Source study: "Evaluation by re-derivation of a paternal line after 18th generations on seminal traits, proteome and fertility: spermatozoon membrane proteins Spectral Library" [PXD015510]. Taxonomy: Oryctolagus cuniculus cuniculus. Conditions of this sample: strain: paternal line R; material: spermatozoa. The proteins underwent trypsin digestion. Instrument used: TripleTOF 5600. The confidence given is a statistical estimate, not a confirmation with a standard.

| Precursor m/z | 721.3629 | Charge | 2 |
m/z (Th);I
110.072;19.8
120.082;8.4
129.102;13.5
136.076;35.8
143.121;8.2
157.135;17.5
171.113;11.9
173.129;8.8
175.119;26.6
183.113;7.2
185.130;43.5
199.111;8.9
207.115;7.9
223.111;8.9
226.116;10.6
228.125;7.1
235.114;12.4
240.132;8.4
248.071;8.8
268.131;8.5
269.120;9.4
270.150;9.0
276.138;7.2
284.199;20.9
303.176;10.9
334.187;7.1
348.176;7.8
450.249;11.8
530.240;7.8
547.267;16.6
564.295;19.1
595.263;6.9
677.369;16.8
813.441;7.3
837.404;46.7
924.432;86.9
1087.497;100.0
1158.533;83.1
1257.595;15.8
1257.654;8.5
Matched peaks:
120.082,immonium F
136.076,immonium Y
157.135,a2
171.113,int AV
175.119,y1
185.130,b2
248.071,int SC(cam)
284.199,b3
303.176,y2
450.249,y3
547.267,y4-17
564.295,y4
677.369,y5
837.404,y6
924.432,y7
1087.497,y8
1158.533,y9
1257.595,y10
Call: LAVAYSC(cam)LNFQR (almost certain)
Molecular formula: C64H100N18O18S
Intensity explained: 74%
Cleavages seen: 10 of 11
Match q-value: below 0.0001
Protein match: Dynein axonemal intermediate chain 2 (DNAI2, G1SX48)
Species: Oryctolagus cuniculus
Precursor neutral mass: 1440.711 Da
Order taken from the database: L1-A2